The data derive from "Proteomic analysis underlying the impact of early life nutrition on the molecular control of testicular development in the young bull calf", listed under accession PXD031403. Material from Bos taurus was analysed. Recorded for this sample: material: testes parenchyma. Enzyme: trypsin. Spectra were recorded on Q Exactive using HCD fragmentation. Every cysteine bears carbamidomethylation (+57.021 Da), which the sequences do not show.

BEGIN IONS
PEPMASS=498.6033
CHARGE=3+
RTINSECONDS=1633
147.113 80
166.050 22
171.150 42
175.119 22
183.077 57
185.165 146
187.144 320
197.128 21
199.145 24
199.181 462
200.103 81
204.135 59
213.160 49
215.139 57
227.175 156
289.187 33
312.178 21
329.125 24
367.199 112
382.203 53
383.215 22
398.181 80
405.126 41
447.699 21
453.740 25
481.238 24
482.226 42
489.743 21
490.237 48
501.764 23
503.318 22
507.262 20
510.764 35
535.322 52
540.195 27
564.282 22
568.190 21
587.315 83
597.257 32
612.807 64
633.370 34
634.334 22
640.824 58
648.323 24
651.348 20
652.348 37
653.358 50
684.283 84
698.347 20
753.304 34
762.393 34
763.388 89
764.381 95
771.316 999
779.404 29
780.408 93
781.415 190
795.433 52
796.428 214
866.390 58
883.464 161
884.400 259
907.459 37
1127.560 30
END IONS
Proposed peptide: VVAPPEPEKEEAAK [90%]
Formula: C66H108N16O23
Theoretical neutral mass: 1492.7773 Da
Precursor mass error: +7.2 ppm
Explained intensity: 9%
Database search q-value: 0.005
Taxon: Bos taurus
Observed mass: 1492.788 Da
Order not fixed by the main ion series: P5-E11
Fragment matches:
- 147.11: y_1
- 289.19: y_3
- 1127.56: y_10
- 564.28: y_10^2
- 612.81: y_11^2
- 648.32: y_12^2
- 199.15: b_2
- 883.46: y_8-H2O
- 171.15: a_2